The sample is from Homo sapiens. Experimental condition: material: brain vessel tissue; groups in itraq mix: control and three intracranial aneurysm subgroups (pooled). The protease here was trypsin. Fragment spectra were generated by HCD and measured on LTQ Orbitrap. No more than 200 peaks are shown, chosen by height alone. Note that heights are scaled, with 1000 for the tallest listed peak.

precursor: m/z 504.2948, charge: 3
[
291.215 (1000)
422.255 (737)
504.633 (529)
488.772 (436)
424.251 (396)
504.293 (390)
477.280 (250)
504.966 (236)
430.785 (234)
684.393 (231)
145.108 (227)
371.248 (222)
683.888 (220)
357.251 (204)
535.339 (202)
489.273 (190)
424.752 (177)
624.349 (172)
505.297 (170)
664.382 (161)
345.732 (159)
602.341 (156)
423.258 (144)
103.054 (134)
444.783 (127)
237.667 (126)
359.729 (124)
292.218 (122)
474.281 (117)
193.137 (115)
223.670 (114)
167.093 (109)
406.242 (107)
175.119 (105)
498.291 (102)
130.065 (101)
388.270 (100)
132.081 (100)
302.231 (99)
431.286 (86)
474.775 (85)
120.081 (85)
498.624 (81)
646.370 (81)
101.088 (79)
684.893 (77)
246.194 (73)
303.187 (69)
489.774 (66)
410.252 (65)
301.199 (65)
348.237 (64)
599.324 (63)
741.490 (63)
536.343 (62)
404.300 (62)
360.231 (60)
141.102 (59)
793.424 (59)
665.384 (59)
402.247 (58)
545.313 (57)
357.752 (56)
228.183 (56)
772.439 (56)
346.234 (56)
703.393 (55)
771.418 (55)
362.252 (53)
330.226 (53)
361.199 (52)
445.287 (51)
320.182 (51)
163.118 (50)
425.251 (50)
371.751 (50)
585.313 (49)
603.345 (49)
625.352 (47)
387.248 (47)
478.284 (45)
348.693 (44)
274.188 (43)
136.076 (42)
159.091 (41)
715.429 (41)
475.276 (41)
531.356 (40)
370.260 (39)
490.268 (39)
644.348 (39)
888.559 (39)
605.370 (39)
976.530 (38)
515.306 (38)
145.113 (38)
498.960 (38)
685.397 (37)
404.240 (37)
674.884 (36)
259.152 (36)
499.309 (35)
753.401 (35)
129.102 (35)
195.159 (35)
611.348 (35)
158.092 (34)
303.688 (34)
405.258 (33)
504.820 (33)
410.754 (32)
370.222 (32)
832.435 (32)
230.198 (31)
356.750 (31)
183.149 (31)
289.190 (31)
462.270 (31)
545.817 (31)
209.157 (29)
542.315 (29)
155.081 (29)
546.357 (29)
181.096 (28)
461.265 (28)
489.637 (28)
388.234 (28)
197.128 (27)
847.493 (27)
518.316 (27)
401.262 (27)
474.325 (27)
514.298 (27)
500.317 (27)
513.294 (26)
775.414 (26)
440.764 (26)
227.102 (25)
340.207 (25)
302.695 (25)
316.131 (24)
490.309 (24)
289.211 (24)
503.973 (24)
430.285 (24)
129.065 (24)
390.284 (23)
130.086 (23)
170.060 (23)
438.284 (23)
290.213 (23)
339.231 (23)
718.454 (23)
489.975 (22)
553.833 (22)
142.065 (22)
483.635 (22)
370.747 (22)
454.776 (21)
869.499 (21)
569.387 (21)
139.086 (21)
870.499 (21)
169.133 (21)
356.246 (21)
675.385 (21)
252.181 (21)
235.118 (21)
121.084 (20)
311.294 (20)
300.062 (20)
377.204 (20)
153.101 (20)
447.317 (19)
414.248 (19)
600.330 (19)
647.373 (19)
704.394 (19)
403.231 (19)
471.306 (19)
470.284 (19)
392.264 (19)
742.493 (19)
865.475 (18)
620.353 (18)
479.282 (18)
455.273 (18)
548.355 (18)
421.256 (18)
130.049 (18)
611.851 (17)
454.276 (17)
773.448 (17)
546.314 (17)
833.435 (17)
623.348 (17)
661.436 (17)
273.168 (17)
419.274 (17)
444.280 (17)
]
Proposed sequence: [+144.1021]-K[+144.1021]M[+57.0215]LEEIMK[+144.1021] [fairly confident, 90%]
Precursor error: +0.1 ppm | Explained intensity: 38% | Bonds covered: 7 of 7 | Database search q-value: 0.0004 | Organism: Homo sapiens | Measured neutral mass: 1509.863 Da
Assigned peaks:
291.215	y1
422.255	y2
488.772	b5++
424.251	b4++
504.293	prec+++
145.108	cleaved tag
535.339	y3
489.273	b5++ isotope
424.752	b4++ isotope
664.382	y4
423.258	y2 isotope
359.729	b3++
292.218	y1 isotope
498.291	prec-H2O+++
498.624	prec-H2O+++ isotope
646.370	y4-H2O
303.187	b2++
489.774	b5++ 2nd isotope
536.343	y3 isotope
360.231	b3++ isotope
793.424	y5
665.384	y4 isotope
545.313	b6++
425.251	b4++ 2nd isotope
274.188	y1-NH3
605.370	b2
976.530	b5
498.960	prec-H2O+++ 2nd isotope
303.688	b2++ isotope
545.817	b6++ isotope
209.157	b1++
847.493	b4
518.316	y3-NH3
775.414	y5-H2O
718.454	b3
647.373	y4-H2O isotope
546.314	b6++ 2nd isotope